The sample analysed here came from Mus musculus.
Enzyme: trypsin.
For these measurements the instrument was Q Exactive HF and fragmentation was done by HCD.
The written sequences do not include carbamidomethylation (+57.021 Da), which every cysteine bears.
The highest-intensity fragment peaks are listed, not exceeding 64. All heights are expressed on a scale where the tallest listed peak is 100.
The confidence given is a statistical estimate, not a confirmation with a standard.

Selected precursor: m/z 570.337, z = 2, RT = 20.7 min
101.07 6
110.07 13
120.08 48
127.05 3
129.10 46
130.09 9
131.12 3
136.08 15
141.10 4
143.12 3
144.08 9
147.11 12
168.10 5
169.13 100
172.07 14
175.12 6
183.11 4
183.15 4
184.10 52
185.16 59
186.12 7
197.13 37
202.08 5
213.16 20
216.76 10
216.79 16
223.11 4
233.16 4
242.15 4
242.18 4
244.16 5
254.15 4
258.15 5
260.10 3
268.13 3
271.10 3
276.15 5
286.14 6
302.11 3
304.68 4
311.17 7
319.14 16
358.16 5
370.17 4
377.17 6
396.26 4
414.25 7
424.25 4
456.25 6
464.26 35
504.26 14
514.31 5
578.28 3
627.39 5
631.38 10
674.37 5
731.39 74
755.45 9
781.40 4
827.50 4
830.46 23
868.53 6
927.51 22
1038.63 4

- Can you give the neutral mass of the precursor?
  The expression (m/z − 1.00728) × 2 evaluates to 1138.659 Da.

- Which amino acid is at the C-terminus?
  The residue is lysine (K).

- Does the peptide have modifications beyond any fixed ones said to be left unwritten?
  Yes: succinylation on K8.

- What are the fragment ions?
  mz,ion
147.11,y1
276.15,y2
504.26,y3
674.37,y5
731.39,y6
830.46,y7
927.51,y8
464.26,y8++
213.16,b2
129.10,y1-H2O
130.09,y1-NH3
258.15,y2-H2O
185.16,a2
254.15,PVG internal
311.17,PVGG internal
424.25,PVGGI internal
456.25,GGIK[+100.0160] internal

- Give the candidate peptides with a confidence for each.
  VLPVGGIK[+100.0160]EK (99%)

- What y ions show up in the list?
  y1, y2, y3, y5, y6, y7 and y8.